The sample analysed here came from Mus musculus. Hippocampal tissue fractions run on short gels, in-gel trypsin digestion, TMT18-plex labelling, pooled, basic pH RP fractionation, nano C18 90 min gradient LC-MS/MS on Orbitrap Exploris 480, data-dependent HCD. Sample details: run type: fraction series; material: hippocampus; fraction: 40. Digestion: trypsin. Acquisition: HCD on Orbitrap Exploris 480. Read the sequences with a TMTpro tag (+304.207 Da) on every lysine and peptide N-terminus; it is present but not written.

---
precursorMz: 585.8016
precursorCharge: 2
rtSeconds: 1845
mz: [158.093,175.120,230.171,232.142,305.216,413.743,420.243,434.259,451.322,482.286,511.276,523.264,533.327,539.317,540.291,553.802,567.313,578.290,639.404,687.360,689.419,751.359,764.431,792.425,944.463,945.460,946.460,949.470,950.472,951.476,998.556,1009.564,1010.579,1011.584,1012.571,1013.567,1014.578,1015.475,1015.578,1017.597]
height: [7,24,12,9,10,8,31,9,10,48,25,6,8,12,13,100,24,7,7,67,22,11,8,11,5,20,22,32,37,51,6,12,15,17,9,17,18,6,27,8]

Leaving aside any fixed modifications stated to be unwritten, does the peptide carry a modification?
Yes. Reportable: oxidation on M5.

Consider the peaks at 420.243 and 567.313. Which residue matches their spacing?
The gap comes to 147.070. The residue that fits is phenylalanine (F), residue mass 147.068.

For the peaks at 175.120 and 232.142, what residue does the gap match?
The peaks are 57.022 apart, matching glycine (G) with residue mass 57.021.

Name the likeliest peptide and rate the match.
DFPQM(+15.99)GR (prob. 0.98)

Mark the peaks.
158.093 is y1-NH3, 175.120 is y1, 232.142 is y2, 305.216 is intact tag, 420.243 is b1, 539.317 is a2, 540.291 is y5-CH4SO, 553.802 is precursor-CH4SO^2, 567.313 is b2, 687.360 is y6-CH4SO, 751.359 is y6, 764.431 is a4, 792.425 is b4